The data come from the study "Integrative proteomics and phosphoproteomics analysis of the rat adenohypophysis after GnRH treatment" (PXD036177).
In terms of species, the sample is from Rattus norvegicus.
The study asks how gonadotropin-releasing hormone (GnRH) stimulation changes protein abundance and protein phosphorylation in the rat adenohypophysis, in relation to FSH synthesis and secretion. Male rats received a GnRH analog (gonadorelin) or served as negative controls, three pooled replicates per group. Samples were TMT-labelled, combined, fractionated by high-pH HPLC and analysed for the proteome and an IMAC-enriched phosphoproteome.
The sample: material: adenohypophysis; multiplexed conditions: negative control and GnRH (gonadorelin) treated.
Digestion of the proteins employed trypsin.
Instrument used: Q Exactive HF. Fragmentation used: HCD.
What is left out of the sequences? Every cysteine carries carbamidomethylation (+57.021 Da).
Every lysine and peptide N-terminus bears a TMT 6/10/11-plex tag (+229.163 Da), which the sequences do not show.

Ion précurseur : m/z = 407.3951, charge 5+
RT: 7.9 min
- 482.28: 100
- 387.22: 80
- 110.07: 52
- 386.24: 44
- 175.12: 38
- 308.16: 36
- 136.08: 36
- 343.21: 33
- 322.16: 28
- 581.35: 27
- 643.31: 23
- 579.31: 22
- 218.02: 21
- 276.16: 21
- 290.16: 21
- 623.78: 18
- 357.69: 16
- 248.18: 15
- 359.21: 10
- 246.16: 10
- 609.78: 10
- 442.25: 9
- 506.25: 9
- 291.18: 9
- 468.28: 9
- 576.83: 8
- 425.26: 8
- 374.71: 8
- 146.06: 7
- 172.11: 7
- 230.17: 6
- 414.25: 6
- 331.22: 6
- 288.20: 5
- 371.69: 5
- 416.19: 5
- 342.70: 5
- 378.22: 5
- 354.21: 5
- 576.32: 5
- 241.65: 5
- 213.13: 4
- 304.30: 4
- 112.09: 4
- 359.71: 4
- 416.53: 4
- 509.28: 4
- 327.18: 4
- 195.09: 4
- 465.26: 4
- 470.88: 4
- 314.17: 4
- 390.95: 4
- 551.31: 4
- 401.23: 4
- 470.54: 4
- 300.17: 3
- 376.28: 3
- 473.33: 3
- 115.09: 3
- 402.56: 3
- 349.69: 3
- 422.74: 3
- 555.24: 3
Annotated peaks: 175.12 (y1), 246.16 (y2), 343.21 (y3), 172.11 (y3++), 331.22 (b1), 468.28 (b2), 555.24 (b7++), 623.78 (b8++), 416.19 (b8+++), 470.54 (b9+++), 509.28 (y5-H2O), 110.07 (immonium H), 112.09 (immonium R-NH3), 136.08 (immonium Y), 230.17 (intact tag), 470.88 (b9+++ isotope)
Assignment: THPHSCCHYPPSPAR (near certain)
Mass error: +1.6 ppm; Bond coverage: 8 of 14; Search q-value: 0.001; Source protein: Extracellular matrix protein 1 (Ecm1, Q62894); Residues: 400-414; Observed mass: 2031.939 Da; Order taken from the database: P3-C7, P10-S12